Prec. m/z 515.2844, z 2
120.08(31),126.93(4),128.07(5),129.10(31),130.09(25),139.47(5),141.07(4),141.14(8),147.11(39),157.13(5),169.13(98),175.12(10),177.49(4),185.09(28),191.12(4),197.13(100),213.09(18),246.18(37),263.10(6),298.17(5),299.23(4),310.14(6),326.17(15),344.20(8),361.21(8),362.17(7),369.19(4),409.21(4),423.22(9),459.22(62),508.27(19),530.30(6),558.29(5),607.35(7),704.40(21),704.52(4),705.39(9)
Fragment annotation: 147.11 y1+, 246.18 y2+, 361.21 y3+, 508.27 y4+, 607.35 y5+, 704.40 y6+, 197.13 b2+, 326.17 b3+, 423.22 b4+, 129.10 y1-H2O+, 130.09 y1-NH3+, 169.13 a2+, 298.17 a3+, 263.10 FD internal, 344.20 PVF internal, 362.17 VFD internal, 459.22 PVFD internal, 558.29 PVFDV internal, 120.08 imm F
Candidate sequences:
1. [Delta:H(2)C(2)]-LGEPVFDVK	90%
Mods: an acetaldehyde adduct on the N-terminus
Calculated monoisotopic mass: 1028.5542 Da
Precursor error: -0.0 ppm
Explained intensity: 80%
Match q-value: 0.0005
Organism: Proteus mirabilis

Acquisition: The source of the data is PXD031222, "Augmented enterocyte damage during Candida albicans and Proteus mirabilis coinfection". The study covers Candida albicans and Proteus mirabilis HI4320. Experimental condition: strain: HI4320; medium: KBM cell culture medium; treatment: none (unconditioned medium); time: 5 h. Proteins were digested with trypsin. Data were collected on Q Exactive HF.